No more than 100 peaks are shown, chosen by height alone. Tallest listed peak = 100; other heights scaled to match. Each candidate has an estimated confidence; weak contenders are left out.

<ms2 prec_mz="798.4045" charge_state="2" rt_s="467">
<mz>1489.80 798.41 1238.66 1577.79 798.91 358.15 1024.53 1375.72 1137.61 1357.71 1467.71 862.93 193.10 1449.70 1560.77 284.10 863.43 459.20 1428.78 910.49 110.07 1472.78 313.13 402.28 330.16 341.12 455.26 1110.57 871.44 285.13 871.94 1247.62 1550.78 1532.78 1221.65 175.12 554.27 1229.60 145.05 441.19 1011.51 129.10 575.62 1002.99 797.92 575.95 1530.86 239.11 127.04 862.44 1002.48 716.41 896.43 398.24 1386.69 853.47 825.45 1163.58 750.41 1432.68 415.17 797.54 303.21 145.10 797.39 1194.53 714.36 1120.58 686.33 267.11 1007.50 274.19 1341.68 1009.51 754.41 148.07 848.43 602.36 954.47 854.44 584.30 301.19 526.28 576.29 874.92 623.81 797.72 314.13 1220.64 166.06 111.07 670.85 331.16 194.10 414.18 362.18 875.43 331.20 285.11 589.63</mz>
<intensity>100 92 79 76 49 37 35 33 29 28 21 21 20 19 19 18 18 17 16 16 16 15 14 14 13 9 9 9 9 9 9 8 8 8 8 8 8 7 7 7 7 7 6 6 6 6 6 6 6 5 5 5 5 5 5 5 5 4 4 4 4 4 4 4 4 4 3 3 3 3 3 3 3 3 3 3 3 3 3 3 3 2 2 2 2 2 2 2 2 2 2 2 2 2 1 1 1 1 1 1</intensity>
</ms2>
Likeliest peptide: [Carbamidomethyl]-YHTINGHNAEVRK (medium)
Fragment annotation:
* 303.21 = y2+
* 402.28 = y3+
* 602.36 = y5+
* 853.47 = y7+
* 910.49 = y8+
* 1024.53 = y9+
* 1137.61 = y10+
* 1238.66 = y11+
* 1375.72 = y12+
* 358.15 = b2+
* 459.20 = b3+
* 686.33 = b5+
* 1194.53 = b10+
* 1449.70 = b12+
* 129.10 = y1-H2O+
* 1007.50 = y9-NH3+
* 1120.58 = y10-NH3+
* 1220.64 = y11-H2O+
* 1221.65 = y11-NH3+
* 1357.71 = y12-H2O+
* 441.19 = b3-H2O+
* 554.27 = b4-H2O+
* 1432.68 = b12-NH3+
* 193.10 = a1+
* 330.16 = a2+
* 798.41 = precursor++
* 239.11 = int HT
* 110.07 = imm(H)
* 111.07 = imm(H) iso1
* 194.10 = a1+ iso1
* 331.16 = a2+ iso1
* 798.91 = precursor++ iso1

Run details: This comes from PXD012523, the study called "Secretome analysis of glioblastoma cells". The sample comes from Homo sapiens. Experimental condition: strain: LN308 glioblastoma cell line; material: conditioned medium (secretome); medium: serum-free DMEM; extract: ethanol-precipitated proteins, tryptic digest. Digestion: trypsin. Data were collected on Q Exactive.